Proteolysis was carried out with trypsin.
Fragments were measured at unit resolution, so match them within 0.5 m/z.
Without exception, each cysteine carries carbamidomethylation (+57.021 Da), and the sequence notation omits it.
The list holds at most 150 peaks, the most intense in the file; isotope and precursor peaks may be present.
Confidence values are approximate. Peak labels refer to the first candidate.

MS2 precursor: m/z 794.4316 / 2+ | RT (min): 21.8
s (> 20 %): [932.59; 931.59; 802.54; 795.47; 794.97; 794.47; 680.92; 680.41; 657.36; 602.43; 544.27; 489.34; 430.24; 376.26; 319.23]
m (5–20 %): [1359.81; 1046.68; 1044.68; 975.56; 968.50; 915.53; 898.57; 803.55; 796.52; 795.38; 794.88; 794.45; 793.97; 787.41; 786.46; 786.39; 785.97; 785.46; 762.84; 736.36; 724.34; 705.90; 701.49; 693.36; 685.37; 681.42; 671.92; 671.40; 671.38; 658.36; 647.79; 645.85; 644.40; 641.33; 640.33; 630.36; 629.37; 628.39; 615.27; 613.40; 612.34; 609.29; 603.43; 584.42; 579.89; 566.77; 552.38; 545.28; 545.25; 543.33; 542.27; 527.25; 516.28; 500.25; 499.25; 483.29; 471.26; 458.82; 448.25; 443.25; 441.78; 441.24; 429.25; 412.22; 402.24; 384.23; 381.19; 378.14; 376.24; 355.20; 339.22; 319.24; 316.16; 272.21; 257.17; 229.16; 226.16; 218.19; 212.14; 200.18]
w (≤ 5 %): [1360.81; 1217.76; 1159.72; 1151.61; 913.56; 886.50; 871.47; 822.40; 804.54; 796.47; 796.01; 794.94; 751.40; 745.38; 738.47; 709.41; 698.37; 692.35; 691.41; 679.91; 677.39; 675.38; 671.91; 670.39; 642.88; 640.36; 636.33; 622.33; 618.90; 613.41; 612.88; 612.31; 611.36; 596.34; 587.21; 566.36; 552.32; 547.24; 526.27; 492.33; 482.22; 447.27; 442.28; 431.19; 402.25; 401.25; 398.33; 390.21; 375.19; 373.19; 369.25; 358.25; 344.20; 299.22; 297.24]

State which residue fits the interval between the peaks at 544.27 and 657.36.
The separation is 113.09, consistent with leucine or isoleucine (L/I) at residue mass 113.08.

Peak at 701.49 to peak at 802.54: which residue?
The spacing of 101.05 matches threonine (T), whose residue mass is 101.05.

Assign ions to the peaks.
218.19 y2 +AK, 319.23 y3 +T, 376.26 y4 +G, 489.34 y5 +L, 602.43 y6 +L, 701.49 y7 +V, 802.54 y8 +T, 931.59 y9 +E, 1044.68 y10 +I, 1359.81 y14, 680.41 y14²⁺, 229.16 b2 +DI, 316.16 b3 +S, 373.19 b4 +G, 430.24 b5 +G, 544.27 b6 +N, 657.36 b7 +I, 786.46 b8 +E, 200.18 y2-H2O, 358.25 y4-H2O, 584.42 y6-H2O, 913.56 y9-H2O, 671.40 y14-H2O²⁺, 355.20 b4-H2O, 412.22 b5-H2O, 526.27 b6-H2O, 527.25 b6-NH3, 640.33 b7-NH3, 968.50 b10-H2O, 402.24 a5, 516.28 a6, 629.37 a7, 431.19 b5 iso1, 545.25 b6 iso1, 603.43 y6 iso1, 658.36 b7 iso1, 803.55 y8 iso1, 1360.81 y14 iso1

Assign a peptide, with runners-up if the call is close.
#1 DISGGNIETVLLGTAK, confident

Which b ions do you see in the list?
b2, b3, b4, b5, b6, b7 and b8.

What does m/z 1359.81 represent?
m/z 1359.81 represents y14, namely the last 14 residues (SGGNIETVLLGTAK), charge 1+.

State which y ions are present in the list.
y2, y3, y4, y5, y6, y7, y8, y9, y10 and y14.